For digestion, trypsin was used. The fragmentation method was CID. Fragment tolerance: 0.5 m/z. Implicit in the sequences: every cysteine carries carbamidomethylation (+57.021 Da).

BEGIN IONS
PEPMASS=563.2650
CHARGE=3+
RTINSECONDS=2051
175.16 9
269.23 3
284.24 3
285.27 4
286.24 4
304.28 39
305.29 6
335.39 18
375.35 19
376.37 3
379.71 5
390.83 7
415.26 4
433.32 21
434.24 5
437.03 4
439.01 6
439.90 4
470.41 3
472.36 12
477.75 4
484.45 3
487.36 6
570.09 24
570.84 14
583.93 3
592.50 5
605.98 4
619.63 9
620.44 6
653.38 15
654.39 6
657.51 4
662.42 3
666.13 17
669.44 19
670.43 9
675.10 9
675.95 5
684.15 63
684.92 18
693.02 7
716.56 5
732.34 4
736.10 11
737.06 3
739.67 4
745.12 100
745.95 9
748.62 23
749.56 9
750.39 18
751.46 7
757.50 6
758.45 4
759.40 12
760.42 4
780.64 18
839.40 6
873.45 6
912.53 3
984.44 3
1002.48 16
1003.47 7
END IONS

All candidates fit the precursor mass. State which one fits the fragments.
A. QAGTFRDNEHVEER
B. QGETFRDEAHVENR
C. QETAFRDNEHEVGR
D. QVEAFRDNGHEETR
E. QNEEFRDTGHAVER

A
For the b and y ions, the match counts are 13 for A, 5 for B, 4 for C, 4 for D and 5 for E.

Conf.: near certain
Fragment annotation:
ion	m/z
y1	175.16
y2	304.28
y3	433.32
y5	669.44
y5(2+)	335.39
y7	912.53
y9(2+)	592.50
y10(2+)	666.13
y11(2+)	716.56
y12(2+)	745.12
y13(2+)	780.64
b12(2+)	693.02
b13(2+)	757.50
y3-H2O	415.26
y12-H2O(2+)	736.10
b5-H2O	487.36
b10-H2O(2+)	570.09
b11-H2O(2+)	619.63
b12-H2O(2+)	684.15
b13-H2O(2+)	748.62
y3+i	434.24
y5+i	670.43